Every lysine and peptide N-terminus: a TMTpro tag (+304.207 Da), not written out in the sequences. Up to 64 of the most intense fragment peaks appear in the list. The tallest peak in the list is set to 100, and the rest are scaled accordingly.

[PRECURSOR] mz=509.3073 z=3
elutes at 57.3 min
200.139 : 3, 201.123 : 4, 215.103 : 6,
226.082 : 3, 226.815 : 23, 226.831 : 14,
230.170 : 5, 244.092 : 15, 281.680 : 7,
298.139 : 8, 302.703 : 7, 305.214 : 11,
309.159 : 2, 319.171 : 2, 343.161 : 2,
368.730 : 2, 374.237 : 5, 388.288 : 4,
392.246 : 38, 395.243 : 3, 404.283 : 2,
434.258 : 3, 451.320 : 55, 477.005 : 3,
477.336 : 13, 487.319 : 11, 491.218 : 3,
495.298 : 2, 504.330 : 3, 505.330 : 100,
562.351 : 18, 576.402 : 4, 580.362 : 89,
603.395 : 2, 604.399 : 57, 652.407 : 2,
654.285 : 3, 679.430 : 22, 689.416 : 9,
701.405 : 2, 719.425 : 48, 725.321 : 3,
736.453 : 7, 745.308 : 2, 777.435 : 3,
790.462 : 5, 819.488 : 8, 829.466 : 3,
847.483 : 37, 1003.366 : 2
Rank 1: SIVDQVEK
P(correct): 0.99
PTMs: only the fixed ones | Matched intensity: 81% | Bonds covered: 7 of 7 | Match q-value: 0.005 | Residues the ladder does not order: none
Assignments:
215.103: int(VD)
244.092: int(DQ)
281.680: y2-H2O++
305.214: whole tag
343.161: int(VDQ)
392.246: b1
395.243: y4-H2O++
451.320: y1
477.336: a2
487.319: b2-H2O
505.330: b2
562.351: y2-H2O
576.402: a3
580.362: y2
604.399: b3
679.430: y3
719.425: b4
790.462: y4-NH3
819.488: a5
829.466: b5-H2O
847.483: b5

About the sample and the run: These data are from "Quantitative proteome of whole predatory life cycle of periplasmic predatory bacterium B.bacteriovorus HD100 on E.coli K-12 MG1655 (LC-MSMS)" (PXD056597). Source species: Bdellovibrio bacteriovorus HD100. Recorded for this sample: strain: HD100 and K-12 MG1655; material: cell pellet; genotype: wild type; medium: Ca/HEPES buffer. Peptides were produced with trypsin as the protease. MS instrument: Orbitrap Fusion Lumos.